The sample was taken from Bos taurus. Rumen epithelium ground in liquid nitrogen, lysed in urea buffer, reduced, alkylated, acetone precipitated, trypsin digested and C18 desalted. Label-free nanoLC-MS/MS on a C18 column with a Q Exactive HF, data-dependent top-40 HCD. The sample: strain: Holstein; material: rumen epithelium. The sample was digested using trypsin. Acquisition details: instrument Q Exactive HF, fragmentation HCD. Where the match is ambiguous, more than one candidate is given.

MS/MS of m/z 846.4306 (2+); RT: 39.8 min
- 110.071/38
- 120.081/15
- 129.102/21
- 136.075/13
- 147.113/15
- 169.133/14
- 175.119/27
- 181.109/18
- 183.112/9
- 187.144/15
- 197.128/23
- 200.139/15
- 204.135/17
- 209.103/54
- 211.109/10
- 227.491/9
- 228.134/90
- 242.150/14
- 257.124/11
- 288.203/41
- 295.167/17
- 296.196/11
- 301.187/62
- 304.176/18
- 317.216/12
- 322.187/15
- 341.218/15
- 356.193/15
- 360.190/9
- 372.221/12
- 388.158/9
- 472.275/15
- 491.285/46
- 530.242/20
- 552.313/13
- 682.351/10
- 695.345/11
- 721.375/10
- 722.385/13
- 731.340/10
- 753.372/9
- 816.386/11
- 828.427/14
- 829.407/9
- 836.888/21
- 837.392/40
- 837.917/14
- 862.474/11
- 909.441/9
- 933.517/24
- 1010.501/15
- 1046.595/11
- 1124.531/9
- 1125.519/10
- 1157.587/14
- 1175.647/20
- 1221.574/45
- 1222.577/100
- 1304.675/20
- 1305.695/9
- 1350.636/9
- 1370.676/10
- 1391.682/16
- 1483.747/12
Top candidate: HAISAQSPFAFYAPGK
Conf.: 99%
Calculated mass: 1690.8467 Da; Matched intensity: 31%; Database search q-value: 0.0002; Observed mass: 1690.847 Da
Assigned peaks:
110.071  imm H
120.081  imm F
129.102  y1-H2O
136.075  imm Y
147.113  y1
181.109  a2
204.135  y2
209.103  b2
301.187  y3
304.176  b3-H2O
322.187  b3
372.221  y4
682.351  y6
695.345  b7
837.917  p-NH3²⁺
1010.501  b10
1157.587  b11
1370.676  y13
1391.682  b13
1483.747  y14